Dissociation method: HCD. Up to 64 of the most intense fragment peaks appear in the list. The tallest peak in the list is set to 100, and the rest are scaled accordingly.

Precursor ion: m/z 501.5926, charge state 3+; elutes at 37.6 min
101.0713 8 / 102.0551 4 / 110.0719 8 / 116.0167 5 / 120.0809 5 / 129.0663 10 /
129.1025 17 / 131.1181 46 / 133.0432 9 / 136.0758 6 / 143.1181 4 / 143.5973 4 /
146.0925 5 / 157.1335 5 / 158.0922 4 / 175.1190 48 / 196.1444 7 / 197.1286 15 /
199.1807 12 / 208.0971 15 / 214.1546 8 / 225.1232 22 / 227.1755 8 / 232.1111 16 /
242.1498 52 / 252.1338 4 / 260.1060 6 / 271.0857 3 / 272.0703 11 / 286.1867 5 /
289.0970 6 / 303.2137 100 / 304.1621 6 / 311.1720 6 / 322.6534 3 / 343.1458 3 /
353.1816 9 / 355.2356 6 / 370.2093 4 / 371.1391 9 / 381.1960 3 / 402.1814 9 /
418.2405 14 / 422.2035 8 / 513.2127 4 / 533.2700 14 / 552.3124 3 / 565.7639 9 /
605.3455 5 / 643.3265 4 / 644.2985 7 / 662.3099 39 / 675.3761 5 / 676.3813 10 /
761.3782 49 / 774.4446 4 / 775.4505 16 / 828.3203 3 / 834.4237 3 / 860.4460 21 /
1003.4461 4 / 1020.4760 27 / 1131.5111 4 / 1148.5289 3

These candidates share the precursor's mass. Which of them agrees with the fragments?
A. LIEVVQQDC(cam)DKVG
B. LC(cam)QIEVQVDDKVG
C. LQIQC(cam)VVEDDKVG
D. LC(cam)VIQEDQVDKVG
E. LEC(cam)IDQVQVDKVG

Best fit: C
Matched b and y ions by option: 1 for A, 2 for B, 8 for C, 0 for D and 0 for E.

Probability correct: 0.90
Annotated peaks: [(101.0713, "immonium Q"), (102.0551, "immonium E"), (133.0432, "immonium C(cam)"), (214.1546, "a2"), (225.1232, "b2-NH3"), (242.1498, "b2"), (322.6534, "y6-H2O++"), (355.2356, "b3"), (370.2093, "int QIQ"), (381.1960, "y7++"), (402.1814, "int IQC(cam)"), (418.2405, "y4"), (422.2035, "y8-NH3++"), (533.2700, "y5"), (565.7639, "y10-H2O++"), (643.3265, "b5"), (644.2985, "y6-H2O"), (662.3099, "y6"), (761.3782, "y7"), (860.4460, "y8"), (1003.4461, "y9-NH3"), (1020.4760, "y9"), (1131.5111, "y10-NH3"), (1148.5289, "y10")]